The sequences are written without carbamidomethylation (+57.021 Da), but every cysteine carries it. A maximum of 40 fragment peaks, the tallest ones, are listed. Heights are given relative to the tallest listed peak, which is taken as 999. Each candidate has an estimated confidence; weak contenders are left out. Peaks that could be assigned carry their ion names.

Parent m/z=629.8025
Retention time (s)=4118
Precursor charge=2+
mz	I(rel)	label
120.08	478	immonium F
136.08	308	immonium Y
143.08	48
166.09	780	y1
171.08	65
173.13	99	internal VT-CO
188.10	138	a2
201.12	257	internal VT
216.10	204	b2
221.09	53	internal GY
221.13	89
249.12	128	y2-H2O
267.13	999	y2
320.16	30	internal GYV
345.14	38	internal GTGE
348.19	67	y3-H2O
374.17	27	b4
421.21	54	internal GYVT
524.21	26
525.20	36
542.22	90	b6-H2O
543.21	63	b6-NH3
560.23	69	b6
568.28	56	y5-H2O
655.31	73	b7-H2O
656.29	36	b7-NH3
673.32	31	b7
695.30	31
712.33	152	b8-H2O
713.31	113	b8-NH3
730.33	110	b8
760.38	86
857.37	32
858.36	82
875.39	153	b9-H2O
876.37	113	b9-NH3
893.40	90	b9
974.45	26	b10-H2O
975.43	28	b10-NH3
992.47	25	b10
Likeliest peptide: NTGTGEIGYVTF - confident
Calculated mass: 1257.5877 Da; Precursor mass error: +2.2 ppm; Intensity explained: 91%; From protein: Arp2/3 complex 34 kDa subunit (SMACR_00432, A0A8S8ZUI1); Residues: 232-243; Specificity: one end was not made by the enzyme; Residues whose order the peaks leave open: N1-T2, G3-T4, G5-E6

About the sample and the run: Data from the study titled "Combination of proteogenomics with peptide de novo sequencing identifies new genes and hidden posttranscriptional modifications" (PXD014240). The specimen is from Sordaria macrospora. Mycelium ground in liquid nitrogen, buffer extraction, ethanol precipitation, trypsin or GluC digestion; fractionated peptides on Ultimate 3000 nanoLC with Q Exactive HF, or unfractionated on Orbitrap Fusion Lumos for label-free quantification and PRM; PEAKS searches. Sample conditions: strain: R19027 (wild type); genotype: wild type; genome: PRJNA391581; material: mycelium; time: 7 days; medium: BMM liquid medium; method: trypsin digestion, pH 8. Enzyme: trypsin.